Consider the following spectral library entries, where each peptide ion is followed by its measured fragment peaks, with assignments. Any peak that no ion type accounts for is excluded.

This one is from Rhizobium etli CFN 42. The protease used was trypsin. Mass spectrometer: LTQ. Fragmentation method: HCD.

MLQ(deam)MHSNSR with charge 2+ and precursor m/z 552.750
110.07 218 [imm H]; 175.12 264 [y1]; 217.14 999 [a2]; 245.13 354 [b2]; 300.65 202 [y5++]; 366.17 188 [y6++]; 374.18 278 [b3]; 376.20 70 [y3];
421.68 263 [y7-H2O++]; 430.69 184 [y7++]; 463.23 454 [y4]; 487.23 289 [y8++]; 543.75 93 [precursor-H2O++]; 600.29 738 [y5]; 731.33 635 [y6]; 842.36 106 [y7-H2O];
860.37 877 [y7]; 973.45 188 [y8]
Confidence in the match: confident

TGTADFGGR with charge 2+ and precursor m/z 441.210
120.08 183 [imm F]; 131.08 203 [a2]; 158.09 254 [y1-NH3]; 159.08 418 [b2]; 175.12 868 [y1]; 289.16 320 [y3]; 381.68 353 [y8-H2O++]; 432.20 172 [precursor-H2O++];
436.23 989 [y4]; 551.26 999 [y5]; 622.30 806 [y6]; 723.34 381 [y7]; 780.37 323 [y8]
Confidence in the match: confident

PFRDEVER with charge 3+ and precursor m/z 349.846
112.09 45 [imm R-NH3]; 120.08 237 [imm F]; 158.09 91 [y1-NH3]; 175.12 510 [y1]; 217.13 47 [a2]; 258.63 49 [b4++]; 304.16 104 [y2]; 393.69 59 [y6-NH3++];
402.21 94 [y6++]; 403.23 139 [y3]; 419.21 90 [FRD internal]; 467.23 53 [y7-NH3++]; 475.74 999 [y7++]; 514.26 44 [y4-H2O]; 532.27 127 [y4]; 548.25 149 [FRDE internal];
647.30 263 [y5]; 786.38 60 [y6-NH3]
Confidence in the match: confident